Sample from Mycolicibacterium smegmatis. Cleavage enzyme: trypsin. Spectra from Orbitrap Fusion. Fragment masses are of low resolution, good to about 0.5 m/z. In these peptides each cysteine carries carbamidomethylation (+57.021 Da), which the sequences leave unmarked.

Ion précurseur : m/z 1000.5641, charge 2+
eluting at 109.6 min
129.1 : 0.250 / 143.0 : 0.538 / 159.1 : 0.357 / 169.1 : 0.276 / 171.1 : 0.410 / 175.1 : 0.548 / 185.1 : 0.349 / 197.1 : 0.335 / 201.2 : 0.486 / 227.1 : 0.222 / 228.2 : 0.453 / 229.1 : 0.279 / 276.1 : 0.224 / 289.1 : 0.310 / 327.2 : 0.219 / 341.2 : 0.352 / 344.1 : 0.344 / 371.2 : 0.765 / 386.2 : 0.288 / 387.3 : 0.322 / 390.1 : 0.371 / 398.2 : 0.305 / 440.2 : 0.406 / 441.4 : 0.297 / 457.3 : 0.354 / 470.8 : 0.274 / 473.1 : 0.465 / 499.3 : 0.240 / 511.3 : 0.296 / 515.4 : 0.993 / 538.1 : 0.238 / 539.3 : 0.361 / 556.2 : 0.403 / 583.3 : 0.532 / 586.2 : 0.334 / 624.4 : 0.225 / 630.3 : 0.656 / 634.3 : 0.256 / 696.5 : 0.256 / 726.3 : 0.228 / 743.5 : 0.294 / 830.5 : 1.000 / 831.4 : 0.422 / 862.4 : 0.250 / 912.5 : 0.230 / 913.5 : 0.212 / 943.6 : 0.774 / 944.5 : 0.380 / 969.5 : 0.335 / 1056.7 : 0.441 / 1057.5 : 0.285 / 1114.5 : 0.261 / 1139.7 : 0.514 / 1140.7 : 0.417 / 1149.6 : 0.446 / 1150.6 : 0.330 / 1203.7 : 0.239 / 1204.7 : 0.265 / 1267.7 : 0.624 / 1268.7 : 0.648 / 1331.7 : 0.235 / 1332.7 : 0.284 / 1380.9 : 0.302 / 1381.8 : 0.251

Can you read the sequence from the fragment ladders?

Taking the precursor at m/z 1000.5641 with its charge of 2+, we get a neutral mass of 1999.114 Da.

y ladder, starting at 19.018 for water plus a proton, read from the C-terminus:
y1 175.1: +156.1 = R
y2 289.1: +114.0 = N
y4 515.4: +226.3 = a gap consistent with E + P, or L/I + L/I
y5 630.3: +114.9 = D
y6 743.5: +113.2 = L/I
y7 830.5: +87.0 = S
y8 943.6: +113.1 = L/I
y9 1056.7: +113.1 = L/I
y10 1203.7: +147.0 = maybe F, or M(+15.99)
y11 1331.7: +128.0 = K/Q
Subtracting the last y ion from MH+: 668.4 = an open gap

b ions, from the N-terminus, starting at a proton (1.007):
b2 171.1: +170.1 = a gap consistent with A + V, or G + L/I
b3 228.2: +57.1 = G
b? 556.2: +328.0 = an open gap

Joining the ladders at b 556.2 and y 1331.7: 113.2 = L/I

So far the sequence reads [170.1]G[328.0]L(K/Q)[147.0]LLSLD[226.3]NR, with masses in place of the unread parts. Any L could be I.

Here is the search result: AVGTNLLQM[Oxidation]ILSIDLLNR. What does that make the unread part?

- AV: calculated 170.106, observed 170.1
- TNL: calculated 328.175, observed 328.0
- M[Oxidation]: calculated 147.035, observed 147.0
- LL: calculated 226.168, observed 226.3
Calculated mass 1999.114 Da; observed 1999.114 Da.

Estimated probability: 0.99
Identified fragments:
143.0 → a2
171.1 → b2
175.1 → y1
228.2 → b3
289.1 → y2
515.4 → y4
539.3 → b6-NH3
556.2 → b6
630.3 → y5
743.5 → y6
830.5 → y7
831.4 → y7 isotope
943.6 → y8
1056.7 → y9
1203.7 → y10
1331.7 → y11